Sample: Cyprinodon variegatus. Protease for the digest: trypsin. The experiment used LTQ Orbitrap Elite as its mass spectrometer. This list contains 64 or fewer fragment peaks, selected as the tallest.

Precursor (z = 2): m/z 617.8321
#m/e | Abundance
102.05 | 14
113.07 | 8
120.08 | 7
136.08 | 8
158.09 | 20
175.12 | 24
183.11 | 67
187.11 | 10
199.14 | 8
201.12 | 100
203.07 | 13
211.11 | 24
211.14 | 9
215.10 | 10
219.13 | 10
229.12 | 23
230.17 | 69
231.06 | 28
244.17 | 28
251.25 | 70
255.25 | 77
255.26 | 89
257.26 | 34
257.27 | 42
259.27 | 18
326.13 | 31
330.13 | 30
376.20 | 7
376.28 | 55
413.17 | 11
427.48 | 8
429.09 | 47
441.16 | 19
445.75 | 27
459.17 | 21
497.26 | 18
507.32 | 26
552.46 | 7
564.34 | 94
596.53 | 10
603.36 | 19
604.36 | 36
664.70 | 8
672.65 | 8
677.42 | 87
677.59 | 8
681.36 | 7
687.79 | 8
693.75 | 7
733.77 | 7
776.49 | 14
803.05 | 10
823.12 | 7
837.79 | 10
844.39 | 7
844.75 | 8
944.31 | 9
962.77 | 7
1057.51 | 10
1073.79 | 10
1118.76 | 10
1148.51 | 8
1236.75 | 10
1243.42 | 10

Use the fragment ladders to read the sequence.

In neutral form, the 2+ precursor at m/z 617.8321 has a mass of 1233.650 Da.

y ladder from the C-terminus, baseline water + proton = 19.018:
y1 376.28: +357.26 = K(+229.16)
y2 507.32: +131.04 = M
y3 564.34: +57.02 = G
y4 677.42: +113.08 = L/I
y5 776.49: +99.07 = V
Gap between the last y ion and the whole peptide (MH+): 458.17 = a stretch that the mass alone does not identify

b-ion series, N-terminus onward, starting at 1.007 (a proton):
b2 229.12: +228.11 = a gap that fits D + L/I, or E + V, or M + P (order open)
b4 459.17: +230.05 = tentatively D + D

Together the steps give [228.11][230.05]VLGMK[+229.1629], with each open stretch written as its mass. L stands for leucine or isoleucine, which have the same mass.

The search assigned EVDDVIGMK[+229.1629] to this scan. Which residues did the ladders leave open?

EV accounts for the 228.11 gap (calc. 228.111).
DD accounts for the 230.05 gap (calc. 230.054).
Calculated mass 1233.648 Da; observed 1233.650 Da.

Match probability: 99%
Marked peaks:
a(1): 102.05
a(2): 201.12
b(2)-H2O: 211.11
b(2): 229.12
tag ion: 230.17
b(3)-H2O: 326.13
internal VDD: 330.13
y(1): 376.28
b(4)-H2O: 441.16
b(4): 459.17
y(2): 507.32
y(3): 564.34
y(4): 677.42
y(5): 776.49